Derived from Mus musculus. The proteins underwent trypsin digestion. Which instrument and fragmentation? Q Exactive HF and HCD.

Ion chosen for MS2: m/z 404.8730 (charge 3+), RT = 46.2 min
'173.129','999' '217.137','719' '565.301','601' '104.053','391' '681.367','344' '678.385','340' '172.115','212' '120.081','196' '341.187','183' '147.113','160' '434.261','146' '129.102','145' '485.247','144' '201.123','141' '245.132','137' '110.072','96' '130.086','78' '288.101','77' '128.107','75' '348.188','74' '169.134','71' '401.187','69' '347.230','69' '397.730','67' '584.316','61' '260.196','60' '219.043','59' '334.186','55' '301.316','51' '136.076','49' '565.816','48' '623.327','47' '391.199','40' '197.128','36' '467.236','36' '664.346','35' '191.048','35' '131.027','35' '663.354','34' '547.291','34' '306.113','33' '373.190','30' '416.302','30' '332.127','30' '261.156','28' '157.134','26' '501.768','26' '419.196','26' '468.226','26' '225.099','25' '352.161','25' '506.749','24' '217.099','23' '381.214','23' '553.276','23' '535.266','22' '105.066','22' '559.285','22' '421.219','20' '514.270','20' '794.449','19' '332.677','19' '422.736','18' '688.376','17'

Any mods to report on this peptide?
No, there is none to report.

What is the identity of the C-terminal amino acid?
It is lysine (K).

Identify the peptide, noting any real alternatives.
- SICDLPVHSNK: firm, 99%

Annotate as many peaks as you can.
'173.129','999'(a2) '217.137','719'(?) '565.301','601'(?) '104.053','391'(?) '681.367','344'(y6) '678.385','340'(?) '172.115','212'(?) '120.081','196'(?) '341.187','183'(y6++) '147.113','160'(y1) '434.261','146'(?) '129.102','145'(y1-H2O) '485.247','144'(y4) '201.123','141'(b2) '245.132','137'(?) '110.072','96'(immonium H) '130.086','78'(y1-NH3) '288.101','77'(?) '128.107','75'(?) '348.188','74'(y3) '169.134','71'(?) '401.187','69'(?) '347.230','69'(?) '397.730','67'(y7++) '584.316','61'(y5) '260.196','60'(?) '219.043','59'(?) '334.186','55'(int(PVH)) '301.316','51'(?) '136.076','49'(?) '565.816','48'(?) '623.327','47'(?) '391.199','40'(?) '197.128','36'(?) '467.236','36'(y4-H2O) '664.346','35'(y6-NH3) '191.048','35'(?) '131.027','35'(?) '663.354','34'(y6-H2O) '547.291','34'(?) '306.113','33'(?) '373.190','30'(?) '416.302','30'(?) '332.127','30'(int(ICD)) '261.156','28'(y2) '157.134','26'(?) '501.768','26'(?) '419.196','26'(?) '468.226','26'(?) '225.099','25'(?) '352.161','25'(?) '506.749','24'(y9++) '217.099','23'(?) '381.214','23'(?) '553.276','23'(?) '535.266','22'(int(PVHSN)) '105.066','22'(?) '559.285','22'(?) '421.219','20'(int(PVHS)) '514.270','20'(?) '794.449','19'(y7) '332.677','19'(y6-NH3++) '422.736','18'(?) '688.376','17'(?)

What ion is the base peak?
It is a2 at m/z 173.129: the first 2 residues (SI), charge 1+, minus CO.

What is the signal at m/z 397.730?
m/z: 397.730 | Ion: y7++ | Description: the last 7 residues (LPVHSNK), charge 2+